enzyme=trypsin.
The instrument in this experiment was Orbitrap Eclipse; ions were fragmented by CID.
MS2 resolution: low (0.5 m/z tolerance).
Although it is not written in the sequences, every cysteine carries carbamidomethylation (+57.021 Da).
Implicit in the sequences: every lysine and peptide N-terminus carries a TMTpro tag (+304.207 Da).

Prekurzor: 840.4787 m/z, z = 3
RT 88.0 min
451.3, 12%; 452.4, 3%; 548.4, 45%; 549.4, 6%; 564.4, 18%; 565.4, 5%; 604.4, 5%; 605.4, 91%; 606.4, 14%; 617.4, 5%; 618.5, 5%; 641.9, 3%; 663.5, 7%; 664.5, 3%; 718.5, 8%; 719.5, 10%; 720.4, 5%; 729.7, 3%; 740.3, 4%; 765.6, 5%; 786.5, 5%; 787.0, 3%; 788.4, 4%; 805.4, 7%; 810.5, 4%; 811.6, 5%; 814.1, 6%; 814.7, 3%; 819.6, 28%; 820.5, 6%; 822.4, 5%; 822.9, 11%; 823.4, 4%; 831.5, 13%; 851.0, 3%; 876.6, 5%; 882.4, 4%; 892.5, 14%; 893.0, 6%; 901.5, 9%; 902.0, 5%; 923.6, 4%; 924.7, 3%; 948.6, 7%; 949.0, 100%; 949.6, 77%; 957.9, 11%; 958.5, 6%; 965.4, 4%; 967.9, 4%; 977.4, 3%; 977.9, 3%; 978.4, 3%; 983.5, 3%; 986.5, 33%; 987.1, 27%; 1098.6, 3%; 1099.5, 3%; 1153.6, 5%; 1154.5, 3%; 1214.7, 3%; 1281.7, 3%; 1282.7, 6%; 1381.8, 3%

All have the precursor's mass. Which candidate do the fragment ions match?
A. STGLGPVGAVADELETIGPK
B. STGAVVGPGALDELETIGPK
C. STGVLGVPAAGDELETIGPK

Answer: B
Matched fragment ions of the b and y series: 9 for A, 12 for B and 8 for C.

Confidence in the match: 99%
Interpreted peaks: 451.3 is y1, 452.4 is y1 isotope, 548.4 is y2, 549.4 is y2 isotope, 605.4 is y3, 606.4 is y3 isotope, 718.5 is y4, 786.5 is b14++, 819.6 is y5, 820.5 is y5 isotope, 822.9 is y13++, 876.6 is b7, 892.5 is b16-H2O++, 901.5 is b16++, 948.6 is y6, 949.0 is b17-H2O++, 957.9 is b17++, 986.5 is b18++, 1214.7 is b11